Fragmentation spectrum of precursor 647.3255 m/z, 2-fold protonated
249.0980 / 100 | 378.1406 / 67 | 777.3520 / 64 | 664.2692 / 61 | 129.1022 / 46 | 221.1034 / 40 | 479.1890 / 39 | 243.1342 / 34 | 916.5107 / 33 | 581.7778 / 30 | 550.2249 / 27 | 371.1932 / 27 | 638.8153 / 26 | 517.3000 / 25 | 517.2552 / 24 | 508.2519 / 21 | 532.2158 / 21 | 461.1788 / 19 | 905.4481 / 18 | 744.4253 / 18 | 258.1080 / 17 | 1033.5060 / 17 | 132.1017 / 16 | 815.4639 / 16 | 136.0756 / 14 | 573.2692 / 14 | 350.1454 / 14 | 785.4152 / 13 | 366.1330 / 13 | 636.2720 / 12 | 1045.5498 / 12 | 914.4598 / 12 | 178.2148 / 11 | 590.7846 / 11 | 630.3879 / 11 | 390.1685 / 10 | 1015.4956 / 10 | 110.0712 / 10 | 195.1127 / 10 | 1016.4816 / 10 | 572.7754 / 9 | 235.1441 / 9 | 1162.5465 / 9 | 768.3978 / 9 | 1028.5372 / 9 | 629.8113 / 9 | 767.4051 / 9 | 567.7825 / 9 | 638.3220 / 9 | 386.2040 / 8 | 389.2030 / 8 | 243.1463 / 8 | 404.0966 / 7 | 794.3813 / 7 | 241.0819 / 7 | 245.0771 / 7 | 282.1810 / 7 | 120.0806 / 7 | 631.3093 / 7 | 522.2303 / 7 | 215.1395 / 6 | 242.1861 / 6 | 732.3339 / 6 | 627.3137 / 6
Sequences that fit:
#1 (-17.03)-QHETANLKQEL, probability 99%
Chemical formula: C55H88N16O20
Explained intensity: 77%
Source protein: Transmembrane and coiled-coil domain protein 3 (TMCC3, Q9ULS5)
Protein's organism: Homo sapiens
Fragment ions:
249.0980 / 100 "b(2)" | 378.1406 / 67 "b(3)" | 777.3520 / 64 "b(7)" | 664.2692 / 61 "b(6)" | 129.1022 / 46 "?" | 221.1034 / 40 "a(2)" | 479.1890 / 39 "b(4)" | 243.1342 / 34 "y(2)-H2O" | 916.5107 / 33 "y(8)" | 581.7778 / 30 "b(10)++" | 550.2249 / 27 "b(5)" | 371.1932 / 27 "y(3)-H2O" | 638.8153 / 26 "prec-NH3++" | 517.3000 / 25 "y(4)" | 517.2552 / 24 "b(9)++" | 508.2519 / 21 "b(9)-H2O++" | 532.2158 / 21 "b(5)-H2O" | 461.1788 / 19 "b(4)-H2O" | 905.4481 / 18 "b(8)" | 744.4253 / 18 "y(6)" | 258.1080 / 17 "int. QE" | 1033.5060 / 17 "b(9)" | 132.1017 / 16 "y(1)" | 815.4639 / 16 "y(7)" | 136.0756 / 14 "?" | 573.2692 / 14 "b(10)-NH3++" | 350.1454 / 14 "a(3)" | 785.4152 / 13 "?" | 366.1330 / 13 "?" | 636.2720 / 12 "a(6)" | 1045.5498 / 12 "y(9)" | 914.4598 / 12 "?" | 178.2148 / 11 "?" | 590.7846 / 11 "?" | 630.3879 / 11 "y(5)" | 390.1685 / 10 "?" | 1015.4956 / 10 "b(9)-H2O" | 110.0712 / 10 "immonium H" | 195.1127 / 10 "?" | 1016.4816 / 10 "b(9)-NH3" | 572.7754 / 9 "b(10)-H2O++" | 235.1441 / 9 "?" | 1162.5465 / 9 "b(10)" | 768.3978 / 9 "?" | 1028.5372 / 9 "?" | 629.8113 / 9 "?" | 767.4051 / 9 "?" | 567.7825 / 9 "?" | 638.3220 / 9 "prec-H2O++" | 386.2040 / 8 "int. KQE" | 389.2030 / 8 "y(3)" | 243.1463 / 8 "?" | 404.0966 / 7 "?" | 794.3813 / 7 "?" | 241.0819 / 7 "?" | 245.0771 / 7 "?" | 282.1810 / 7 "?" | 120.0806 / 7 "?" | 631.3093 / 7 "?" | 522.2303 / 7 "a(5)" | 215.1395 / 6 "?" | 242.1861 / 6 "int. LK" | 732.3339 / 6 "?" | 627.3137 / 6 "?"

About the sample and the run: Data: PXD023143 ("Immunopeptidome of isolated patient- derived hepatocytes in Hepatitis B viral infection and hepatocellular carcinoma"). The sample was sourced from Homo sapiens. Sample details: extract: HLA-I bound peptides (immunoprecipitation). No protease step here; the peptides were measured undigested. Fragmentation: HCD; instrument: Orbitrap Fusion Lumos.